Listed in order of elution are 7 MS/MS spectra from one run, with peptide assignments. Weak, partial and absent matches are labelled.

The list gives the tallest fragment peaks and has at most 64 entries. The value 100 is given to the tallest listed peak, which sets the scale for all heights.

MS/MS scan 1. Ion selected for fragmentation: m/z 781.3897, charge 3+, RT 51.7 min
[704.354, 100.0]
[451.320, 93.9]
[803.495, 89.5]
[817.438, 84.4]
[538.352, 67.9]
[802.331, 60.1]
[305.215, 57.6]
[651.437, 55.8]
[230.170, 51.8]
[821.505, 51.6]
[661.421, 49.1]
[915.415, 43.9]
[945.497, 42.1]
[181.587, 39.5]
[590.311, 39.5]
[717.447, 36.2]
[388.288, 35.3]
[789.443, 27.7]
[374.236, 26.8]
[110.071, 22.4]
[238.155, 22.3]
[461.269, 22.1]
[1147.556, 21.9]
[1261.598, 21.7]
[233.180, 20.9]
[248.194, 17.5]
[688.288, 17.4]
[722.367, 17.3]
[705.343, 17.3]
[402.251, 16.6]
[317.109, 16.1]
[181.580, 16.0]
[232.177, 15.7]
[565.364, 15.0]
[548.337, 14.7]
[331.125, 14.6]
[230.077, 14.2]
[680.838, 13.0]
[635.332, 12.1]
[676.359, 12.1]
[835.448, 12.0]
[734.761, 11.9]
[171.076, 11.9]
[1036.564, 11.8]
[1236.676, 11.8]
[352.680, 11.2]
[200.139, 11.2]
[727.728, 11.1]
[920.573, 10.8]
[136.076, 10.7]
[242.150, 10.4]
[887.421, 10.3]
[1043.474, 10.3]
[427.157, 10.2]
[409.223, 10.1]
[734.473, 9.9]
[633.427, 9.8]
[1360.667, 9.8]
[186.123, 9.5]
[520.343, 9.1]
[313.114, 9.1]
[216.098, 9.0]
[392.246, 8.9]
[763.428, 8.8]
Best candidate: [TMTpro]-SS[Phospho]ENIQSNNVSM[Oxidation]ISK[TMTpro], 0.85; else [TMTpro]-S[Phospho]SENIQSNNVSM[Oxidation]ISK[TMTpro], 0.15
Same sequence; the site is what is uncertain.
PTMs: a TMTpro tag on the N-terminus, phosphorylation on S2, oxidation on M12 and a TMTpro tag on K15
Matched intensity: 50%
Cleavages seen: 8 of 14
Order not shown by the fragments: S2-E3, S7-M12
Fragment ions (best match): {"b4-H3PO4": 704.35, "y1": 451.32, "b5-H3PO4": 817.44, "y2": 538.35, "b4": 802.33, "whole tag": 305.22, "y3": 651.44, "y5-CH4SO": 821.51, "b5": 915.42, "b6-H3PO4": 945.50, "b3-H3PO4": 590.31, "b2-H3PO4": 461.27, "b3": 688.29, "y6-CH4SO": 920.57, "int IQ": 242.15, "a5": 887.42, "b6": 1043.47, "y4-CH4SO": 734.47, "y3-H2O": 633.43, "y2-H2O": 520.34, "int QS": 216.10, "b1": 392.25}

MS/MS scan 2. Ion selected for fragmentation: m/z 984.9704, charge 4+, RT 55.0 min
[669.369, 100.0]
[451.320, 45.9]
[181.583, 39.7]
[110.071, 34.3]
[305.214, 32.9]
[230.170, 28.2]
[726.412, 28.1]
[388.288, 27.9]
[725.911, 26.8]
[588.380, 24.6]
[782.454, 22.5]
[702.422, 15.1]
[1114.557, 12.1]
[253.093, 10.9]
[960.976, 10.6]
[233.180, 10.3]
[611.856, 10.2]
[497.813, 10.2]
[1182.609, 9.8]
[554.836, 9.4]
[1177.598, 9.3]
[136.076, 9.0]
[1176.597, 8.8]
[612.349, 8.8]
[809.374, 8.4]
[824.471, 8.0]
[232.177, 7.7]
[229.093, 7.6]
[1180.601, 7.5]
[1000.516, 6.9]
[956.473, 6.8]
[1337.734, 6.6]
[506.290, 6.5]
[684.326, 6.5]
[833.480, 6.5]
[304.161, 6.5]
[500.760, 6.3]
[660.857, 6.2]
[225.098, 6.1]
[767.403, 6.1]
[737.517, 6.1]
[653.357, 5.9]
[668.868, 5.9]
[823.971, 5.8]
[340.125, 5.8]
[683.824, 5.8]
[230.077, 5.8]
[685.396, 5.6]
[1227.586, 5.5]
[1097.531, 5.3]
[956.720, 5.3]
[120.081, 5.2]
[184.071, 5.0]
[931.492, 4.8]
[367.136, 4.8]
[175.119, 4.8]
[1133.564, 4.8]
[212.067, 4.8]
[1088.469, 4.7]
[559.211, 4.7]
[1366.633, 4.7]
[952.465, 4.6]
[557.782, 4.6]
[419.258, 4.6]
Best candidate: [TMTpro]-K[TMTpro]QENNDILTTNNNDYSHDNS[Phospho]NDNHK[TMTpro], 0.99
PTMs: a TMTpro tag on the N-terminus, a TMTpro tag on K1, phosphorylation on S20 and a TMTpro tag on K25
Matched intensity: 64%
Cleavages seen: 11 of 24
Order not shown by the fragments: Q2-E3, T9-S20, N21-D22
Fragment ions: {"b6++": 669.37, "y1": 451.32, "imm(H)": 110.07, "whole tag": 305.21, "b7++ M+1": 726.41, "b7++": 725.91, "y2": 588.38, "b8++": 782.45, "y3": 702.42, "y7-H3PO4": 1114.56, "int HD": 253.09, "b5++": 611.86, "b3++": 497.81, "b4++": 554.84, "imm(Y)": 136.08, "b9-NH3++": 824.47, "int NN": 229.09, "y6-H3PO4": 1000.52, "b6": 1337.73, "y9-H3PO4++ M+1": 684.33, "y6-H3PO4++": 500.76, "b6-NH3++": 660.86, "int SH": 225.10, "b1": 737.52, "b9-H2O++": 823.97, "int SHD": 340.13, "y9-H3PO4++": 683.82, "int ND": 230.08, "y3-NH3": 685.40, "y5": 931.49, "int HDN": 367.14, "y9-H3PO4": 1366.63, "y7-H3PO4++": 557.78}

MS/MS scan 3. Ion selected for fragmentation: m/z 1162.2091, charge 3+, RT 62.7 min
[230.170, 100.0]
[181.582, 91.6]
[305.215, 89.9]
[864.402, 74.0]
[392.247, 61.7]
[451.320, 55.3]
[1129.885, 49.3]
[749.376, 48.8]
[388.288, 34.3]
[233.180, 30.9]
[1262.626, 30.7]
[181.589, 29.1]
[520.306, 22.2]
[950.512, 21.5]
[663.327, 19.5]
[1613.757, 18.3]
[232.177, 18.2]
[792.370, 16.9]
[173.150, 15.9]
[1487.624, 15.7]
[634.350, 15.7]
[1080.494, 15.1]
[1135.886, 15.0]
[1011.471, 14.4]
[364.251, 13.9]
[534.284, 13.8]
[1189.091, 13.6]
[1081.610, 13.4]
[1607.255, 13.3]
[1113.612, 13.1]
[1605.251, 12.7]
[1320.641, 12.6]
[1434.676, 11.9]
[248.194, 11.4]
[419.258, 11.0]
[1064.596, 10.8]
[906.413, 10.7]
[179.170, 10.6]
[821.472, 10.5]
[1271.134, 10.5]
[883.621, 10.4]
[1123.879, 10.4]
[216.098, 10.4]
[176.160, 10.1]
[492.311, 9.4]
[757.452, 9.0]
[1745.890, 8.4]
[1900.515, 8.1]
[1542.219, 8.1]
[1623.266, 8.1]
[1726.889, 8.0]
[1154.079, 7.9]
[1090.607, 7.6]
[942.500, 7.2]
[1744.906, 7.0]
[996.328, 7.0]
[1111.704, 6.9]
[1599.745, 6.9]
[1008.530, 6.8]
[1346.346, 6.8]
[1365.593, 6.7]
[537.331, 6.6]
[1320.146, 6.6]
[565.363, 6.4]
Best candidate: [TMTpro]-SQNDDFS[Phospho]YEDEEEMNRNNK[TMTpro]K[TMTpro], 0.99
PTMs: a TMTpro tag on the N-terminus, phosphorylation on S7, a TMTpro tag on K19 and a TMTpro tag on K20
Matched intensity: 38%
Cleavages seen: 12 of 19
Order not shown by the fragments: Y8-D10, E13-R16
Fragment ions: {"whole tag": 305.22, "b5": 864.40, "b1": 392.25, "y1": 451.32, "b4": 749.38, "b2": 520.31, "y10++": 950.51, "b10-H3PO4": 1487.62, "b3": 634.35, "b7-H3PO4": 1080.49, "b6": 1011.47, "a1": 364.25, "y8++": 821.47, "y2": 883.62, "a2": 492.31, "y13++": 1154.08, "y4": 1111.70}

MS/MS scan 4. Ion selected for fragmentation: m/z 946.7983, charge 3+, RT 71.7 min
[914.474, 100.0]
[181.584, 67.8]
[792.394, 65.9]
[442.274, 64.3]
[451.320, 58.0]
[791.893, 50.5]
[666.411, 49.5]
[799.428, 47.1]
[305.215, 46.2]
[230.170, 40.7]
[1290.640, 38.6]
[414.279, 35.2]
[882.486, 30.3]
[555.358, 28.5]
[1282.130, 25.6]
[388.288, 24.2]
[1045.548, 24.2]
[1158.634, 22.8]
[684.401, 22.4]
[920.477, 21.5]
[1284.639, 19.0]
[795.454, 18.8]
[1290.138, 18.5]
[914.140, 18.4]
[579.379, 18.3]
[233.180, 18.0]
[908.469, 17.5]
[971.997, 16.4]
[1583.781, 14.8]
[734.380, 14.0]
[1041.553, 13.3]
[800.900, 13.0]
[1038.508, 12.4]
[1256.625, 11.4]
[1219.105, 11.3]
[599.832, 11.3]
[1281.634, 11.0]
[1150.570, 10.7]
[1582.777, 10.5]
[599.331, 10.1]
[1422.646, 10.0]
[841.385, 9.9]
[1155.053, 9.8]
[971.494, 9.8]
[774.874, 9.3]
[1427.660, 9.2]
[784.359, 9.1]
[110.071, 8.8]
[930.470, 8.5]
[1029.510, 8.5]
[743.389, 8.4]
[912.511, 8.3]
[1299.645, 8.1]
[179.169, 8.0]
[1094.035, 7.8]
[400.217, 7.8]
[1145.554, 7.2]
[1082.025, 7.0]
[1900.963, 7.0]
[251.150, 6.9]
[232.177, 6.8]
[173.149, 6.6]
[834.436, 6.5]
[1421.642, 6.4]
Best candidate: [TMTpro]-HLEDLERSNS[Phospho]DIYSESQK[TMTpro], 0.70; else [TMTpro]-HLEDLERS[Phospho]NSDIYSESQK[TMTpro], 0.25
Same sequence; the site is what is uncertain.
Fragment ions (best match): {"b11-H3PO4++ M+1": 792.39, "b1": 442.27, "y1": 451.32, "b11-H3PO4++": 791.89, "y3": 666.41, "b4": 799.43, "whole tag": 305.22, "a1": 414.28, "y5": 882.49, "b2": 555.36, "y6": 1045.55, "y7": 1158.63, "b3": 684.40, "y4": 795.45, "precursor-H3PO4+++": 914.14, "y2": 579.38, "y14-H3PO4++ M+1": 972.00, "b11-H3PO4 M+1": 1583.78, "b10-H3PO4++": 734.38, "b6": 1041.55, "y8-NH3": 1256.63, "b7++ M+1": 599.83, "b11-H3PO4": 1582.78, "b7++": 599.33, "y9-H2O": 1422.65, "y14-H3PO4++": 971.49, "imm(H)": 110.07, "b5": 912.51, "b4++": 400.22, "b17-H3PO4++": 1145.55}

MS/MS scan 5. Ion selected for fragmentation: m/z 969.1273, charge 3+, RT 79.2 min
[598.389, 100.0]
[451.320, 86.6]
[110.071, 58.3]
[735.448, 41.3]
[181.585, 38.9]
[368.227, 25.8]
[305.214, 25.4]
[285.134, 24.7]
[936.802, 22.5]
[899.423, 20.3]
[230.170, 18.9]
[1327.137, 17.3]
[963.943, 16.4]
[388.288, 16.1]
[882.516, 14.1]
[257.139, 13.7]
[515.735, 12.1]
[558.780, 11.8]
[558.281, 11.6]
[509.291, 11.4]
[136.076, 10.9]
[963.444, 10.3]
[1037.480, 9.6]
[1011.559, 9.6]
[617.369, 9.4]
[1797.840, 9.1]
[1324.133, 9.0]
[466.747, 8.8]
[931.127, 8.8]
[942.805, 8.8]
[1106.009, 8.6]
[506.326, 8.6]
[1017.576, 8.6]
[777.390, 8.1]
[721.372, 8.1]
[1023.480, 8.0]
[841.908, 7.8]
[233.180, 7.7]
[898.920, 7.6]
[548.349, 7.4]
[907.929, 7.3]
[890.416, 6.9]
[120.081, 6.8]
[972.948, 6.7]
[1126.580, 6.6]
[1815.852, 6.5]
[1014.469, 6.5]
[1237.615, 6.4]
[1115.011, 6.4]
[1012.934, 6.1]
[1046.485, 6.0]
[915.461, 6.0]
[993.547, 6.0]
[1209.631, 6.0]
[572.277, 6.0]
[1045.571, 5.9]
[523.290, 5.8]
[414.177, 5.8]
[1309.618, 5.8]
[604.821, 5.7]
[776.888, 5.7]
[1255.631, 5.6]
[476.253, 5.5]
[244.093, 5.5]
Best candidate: [TMTpro]-SRS[Phospho]SNNIYTNEEDEFHFK[TMTpro], 0.65; else [TMTpro]-SRSS[Phospho]NNIYTNEEDEFHFK[TMTpro], 0.30
Same sequence; the site is what is uncertain.
Fragment ions (best match): {"y2": 598.39, "y1": 451.32, "imm(H)": 110.07, "y3": 735.45, "y3++": 368.23, "whole tag": 305.21, "int FH": 285.13, "y4": 882.52, "int FH-CO": 257.14, "b6++": 515.74, "imm(Y)": 136.08, "precursor-NH3+++": 963.44, "y5": 1011.56, "b3-H3PO4": 617.37, "b6-H3PO4++": 466.75, "b11-H3PO4++ M+1": 777.39, "b13-H3PO4++": 898.92, "b2": 548.35, "imm(F)": 120.08, "y6": 1126.58, "y7-H2O": 1237.62, "y5-H2O": 993.55, "b7++": 572.28, "b7-H3PO4": 1045.57, "b7-H3PO4++": 523.29, "int EFH": 414.18, "b8-H3PO4++": 604.82, "b11-H3PO4++": 776.89, "y7": 1255.63, "int NE": 244.09}

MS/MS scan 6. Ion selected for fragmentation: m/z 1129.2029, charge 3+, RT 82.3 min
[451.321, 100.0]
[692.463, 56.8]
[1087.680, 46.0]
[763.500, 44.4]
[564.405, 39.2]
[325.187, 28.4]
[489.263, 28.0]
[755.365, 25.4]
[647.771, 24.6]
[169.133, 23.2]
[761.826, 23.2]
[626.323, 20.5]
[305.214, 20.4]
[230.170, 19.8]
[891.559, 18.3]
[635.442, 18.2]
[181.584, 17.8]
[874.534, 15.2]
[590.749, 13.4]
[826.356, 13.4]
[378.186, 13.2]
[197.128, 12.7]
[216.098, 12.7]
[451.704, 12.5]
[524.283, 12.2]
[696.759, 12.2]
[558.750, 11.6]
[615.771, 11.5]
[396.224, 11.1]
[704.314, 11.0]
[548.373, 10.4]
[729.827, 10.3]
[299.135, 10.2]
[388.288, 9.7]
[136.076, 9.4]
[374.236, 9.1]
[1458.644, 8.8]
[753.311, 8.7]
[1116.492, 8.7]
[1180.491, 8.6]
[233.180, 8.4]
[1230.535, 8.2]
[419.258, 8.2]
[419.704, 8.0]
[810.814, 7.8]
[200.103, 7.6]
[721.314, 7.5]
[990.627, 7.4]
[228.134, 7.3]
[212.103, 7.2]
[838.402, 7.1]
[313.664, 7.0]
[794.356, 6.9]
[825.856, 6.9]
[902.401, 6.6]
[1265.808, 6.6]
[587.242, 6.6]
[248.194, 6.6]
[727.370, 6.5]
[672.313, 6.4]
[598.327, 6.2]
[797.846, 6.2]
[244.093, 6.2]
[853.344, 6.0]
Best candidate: [TMTpro]-S[Phospho]DHEM[Oxidation]YDNIDAGASQTYPVQAGAIK[TMTpro], 0.99
PTMs: a TMTpro tag on the N-terminus, phosphorylation on S1, oxidation on M5 and a TMTpro tag on K25
Matched intensity: 76%
Cleavages seen: 12 of 24
Order not shown by the fragments: S1-D2, H3-E4, M5-N8, I9-D10, A11-Y17
Fragment ions: {"y1": 451.32, "y4": 692.46, "y8": 1087.68, "y5": 763.50, "y2": 564.41, "int PVQ": 325.19, "b2-H3PO4": 489.26, "b4-H3PO4": 755.37, "b8-H3PO4++": 647.77, "int PV-CO": 169.13, "b10-H3PO4++": 761.83, "b3-H3PO4": 626.32, "whole tag": 305.21, "y6": 891.56, "y3": 635.44, "y6-NH3": 874.53, "b7-H3PO4++": 590.75, "b12-H3PO4++ M+1": 826.36, "b4-H3PO4++": 378.19, "int PV": 197.13, "int SQ": 216.10, "b5-H3PO4++": 451.70, "int PVQAGA": 524.28, "b8++": 696.76, "int PVQA": 396.22, "b9-H3PO4++": 704.31, "imm(Y)": 136.08, "b7-H3PO4": 1180.49, "b10++": 810.81, "int QA": 200.10, "y7": 990.63, "int NI": 228.13, "b3-H3PO4++": 313.66, "b12-H3PO4++": 825.86, "b5-H3PO4": 902.40, "b2": 587.24, "int DAG": 244.09, "b4": 853.34}

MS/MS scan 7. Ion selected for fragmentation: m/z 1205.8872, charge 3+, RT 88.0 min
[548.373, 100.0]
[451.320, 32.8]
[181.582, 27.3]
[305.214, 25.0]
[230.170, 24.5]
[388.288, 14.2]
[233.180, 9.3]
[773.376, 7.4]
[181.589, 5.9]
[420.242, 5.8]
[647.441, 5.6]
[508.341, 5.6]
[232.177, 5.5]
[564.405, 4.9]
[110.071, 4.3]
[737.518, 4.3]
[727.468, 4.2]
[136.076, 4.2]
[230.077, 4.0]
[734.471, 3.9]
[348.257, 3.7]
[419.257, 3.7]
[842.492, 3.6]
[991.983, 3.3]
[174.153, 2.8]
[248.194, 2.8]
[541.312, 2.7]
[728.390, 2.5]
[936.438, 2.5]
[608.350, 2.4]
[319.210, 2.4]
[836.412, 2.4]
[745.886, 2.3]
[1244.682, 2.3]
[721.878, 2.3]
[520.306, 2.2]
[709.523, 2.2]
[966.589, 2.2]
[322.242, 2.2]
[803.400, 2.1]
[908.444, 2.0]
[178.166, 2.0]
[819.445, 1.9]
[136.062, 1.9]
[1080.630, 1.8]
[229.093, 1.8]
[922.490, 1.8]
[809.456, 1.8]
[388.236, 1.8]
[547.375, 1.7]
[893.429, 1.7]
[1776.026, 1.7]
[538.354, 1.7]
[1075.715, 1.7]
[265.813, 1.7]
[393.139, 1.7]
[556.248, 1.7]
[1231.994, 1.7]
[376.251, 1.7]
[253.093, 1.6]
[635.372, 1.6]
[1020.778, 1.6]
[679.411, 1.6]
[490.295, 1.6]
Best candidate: [TMTpro]-K[TMTpro]NDNYM[Oxidation]DDNMS[Phospho]IDDNDNYSVPK[TMTpro], 0.30; else [TMTpro]-K[TMTpro]NDNY[Phospho]M[Oxidation]DDNMSIDDNDNYSVPK[TMTpro], 0.20; else [TMTpro]-K[TMTpro]NDNY[Phospho]MDDNM[Oxidation]SIDDNDNYSVPK[TMTpro], 0.20; else [TMTpro]-K[TMTpro]NDNYM[Oxidation]DDNMSIDDNDNY[Phospho]SVPK[TMTpro], 0.15; else something unlisted, 0.15
Same sequence; the site is what is uncertain.
Fragment ions (best match): {"y2": 548.37, "y1": 451.32, "whole tag": 305.21, "y3": 647.44, "b1": 737.52, "imm(Y)": 136.08, "y4": 734.47, "a1": 709.52, "b3": 966.59, "b4": 1080.63, "int DNY": 393.14}

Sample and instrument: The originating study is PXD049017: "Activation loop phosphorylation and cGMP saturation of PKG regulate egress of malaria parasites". Sampled organism(s): Plasmodium falciparum 3D7. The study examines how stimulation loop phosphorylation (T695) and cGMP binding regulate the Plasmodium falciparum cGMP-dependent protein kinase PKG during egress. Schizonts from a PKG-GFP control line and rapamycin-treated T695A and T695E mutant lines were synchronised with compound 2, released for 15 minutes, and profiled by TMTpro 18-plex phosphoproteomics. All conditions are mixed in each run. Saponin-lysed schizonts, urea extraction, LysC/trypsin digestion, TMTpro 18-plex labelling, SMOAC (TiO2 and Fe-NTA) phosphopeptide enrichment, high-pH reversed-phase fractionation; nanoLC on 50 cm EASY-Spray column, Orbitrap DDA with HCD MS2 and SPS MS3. Sample conditions: strain: 3D7; material: schizonts; treatment: compound 2 for 2 h then washout for 15 min; extract: phosphopeptides (SMOAC TiO2 and Fe-NTA), high pH reversed-phase fraction; tmt mix: PKG-GFP control, pkg T695A and pkg T695E lines (rapamycin treated), 3 biological x 2 technical replicates; fraction: 4. Digestion was done with trypsin. Instrument and fragmentation method: Orbitrap Eclipse, HCD.